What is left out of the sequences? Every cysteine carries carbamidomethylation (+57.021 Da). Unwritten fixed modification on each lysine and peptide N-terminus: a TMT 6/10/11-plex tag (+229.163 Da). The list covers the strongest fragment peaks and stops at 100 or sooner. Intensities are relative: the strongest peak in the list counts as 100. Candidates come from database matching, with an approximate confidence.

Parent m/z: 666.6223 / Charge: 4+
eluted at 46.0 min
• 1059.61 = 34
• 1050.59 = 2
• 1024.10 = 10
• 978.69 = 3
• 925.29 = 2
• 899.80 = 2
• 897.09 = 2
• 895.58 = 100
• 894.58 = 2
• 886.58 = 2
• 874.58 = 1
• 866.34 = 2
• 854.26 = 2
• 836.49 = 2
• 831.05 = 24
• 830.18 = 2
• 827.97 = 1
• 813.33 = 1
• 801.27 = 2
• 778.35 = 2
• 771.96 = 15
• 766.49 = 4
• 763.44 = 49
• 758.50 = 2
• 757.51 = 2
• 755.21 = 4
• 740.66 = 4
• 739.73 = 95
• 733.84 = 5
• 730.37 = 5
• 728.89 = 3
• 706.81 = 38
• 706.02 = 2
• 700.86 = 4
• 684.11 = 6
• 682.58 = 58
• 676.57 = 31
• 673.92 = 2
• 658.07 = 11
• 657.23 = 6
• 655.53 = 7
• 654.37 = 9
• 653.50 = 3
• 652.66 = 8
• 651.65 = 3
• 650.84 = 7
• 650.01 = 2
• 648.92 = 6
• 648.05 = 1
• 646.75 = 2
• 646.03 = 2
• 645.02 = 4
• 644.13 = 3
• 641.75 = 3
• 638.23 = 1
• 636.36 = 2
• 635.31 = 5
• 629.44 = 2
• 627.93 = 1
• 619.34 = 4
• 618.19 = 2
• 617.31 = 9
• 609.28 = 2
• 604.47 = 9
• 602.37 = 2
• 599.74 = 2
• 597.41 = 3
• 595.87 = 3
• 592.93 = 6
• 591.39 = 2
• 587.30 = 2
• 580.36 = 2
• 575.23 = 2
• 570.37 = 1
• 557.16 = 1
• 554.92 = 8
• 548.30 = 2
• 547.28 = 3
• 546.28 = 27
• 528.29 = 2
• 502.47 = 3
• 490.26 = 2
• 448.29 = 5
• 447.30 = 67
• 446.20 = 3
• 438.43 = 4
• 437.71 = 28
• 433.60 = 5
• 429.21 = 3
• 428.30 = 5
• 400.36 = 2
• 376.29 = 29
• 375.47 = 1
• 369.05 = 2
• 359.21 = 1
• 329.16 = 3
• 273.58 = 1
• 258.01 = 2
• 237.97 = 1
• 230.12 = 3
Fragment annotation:
- 376.29: y(1)+
- 437.71: y(6)++
- 447.30: y(2)+
- 448.29: y(2)+ isotope
- 546.28: y(3)+
- 547.28: y(3)+ isotope
- 554.92: b(8)++
- 604.47: b(9)++
- 617.31: y(4)+
- 618.19: y(4)+ isotope
- 650.84: y(10)++
- 682.58: b(10)++
- 706.81: b(17)+++
- 739.73: b(18)+++
- 763.44: b(19)+++
- 831.05: b(13)++
- 895.58: b(14)++
- 1024.10: b(16)++
- 1059.61: b(17)++
Possible peptides:
#1 HLVSAELEVRPAEEPCAVAK	very high
Chemical formula: C111[13C]8H197N29[15N]2O35S | Theoretical neutral mass: 2662.4518 Da | Mass error: +3.1 ppm | Explained intensity: 68% | Backbone bonds with an ion: 9 of 19 | Residues whose order the peaks leave open: H1-E8, P11-E13, P15-C16

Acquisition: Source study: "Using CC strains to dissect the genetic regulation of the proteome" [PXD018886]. Sample source (organism): Mus musculus. Sample conditions: material: liver; strain: Collaborative Cross inbred strains (mixed); mixed: 10 Collaborative Cross mice of both sexes plus pooled reference channel. For digestion, trypsin was used. Mass spectrometer: Orbitrap Fusion Lumos. Fragmentation method: CID. Fragment masses are of low resolution, good to about 0.5 m/z.